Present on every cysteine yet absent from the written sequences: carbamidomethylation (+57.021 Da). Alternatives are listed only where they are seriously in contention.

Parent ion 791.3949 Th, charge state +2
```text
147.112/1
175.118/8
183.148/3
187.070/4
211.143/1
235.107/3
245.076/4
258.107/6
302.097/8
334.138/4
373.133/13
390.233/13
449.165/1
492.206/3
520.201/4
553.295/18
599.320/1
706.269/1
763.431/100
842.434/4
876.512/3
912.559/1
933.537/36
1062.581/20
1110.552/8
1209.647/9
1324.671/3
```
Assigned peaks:
ion	m/z
y1	147.112
internal IP-CO	183.148
internal GE	187.070
internal IP	211.143
internal ED	245.076
b3	258.107
internal GED	302.097
internal FEG	334.138
b4	373.133
y4	390.233
internal GEDF	449.165
a5	492.206
b5	520.201
y5	553.295
b7	706.269
y7	763.431
y8	876.512
y9	933.537
y10	1062.581
y11	1209.647
y12	1324.671
Best candidate: AGEDFEGIPIYGSVK (prob. 99%)
Elemental formula: C72H108N16O24
Theoretical neutral mass: 1580.7722 Da
Matched intensity: 91%
Precursor neutral mass: 1580.775 Da
Residues whose order the peaks leave open: A1-E3, P9-I10, G12-V14

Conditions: Protein digestion was performed with trypsin. Instrument = Q Exactive.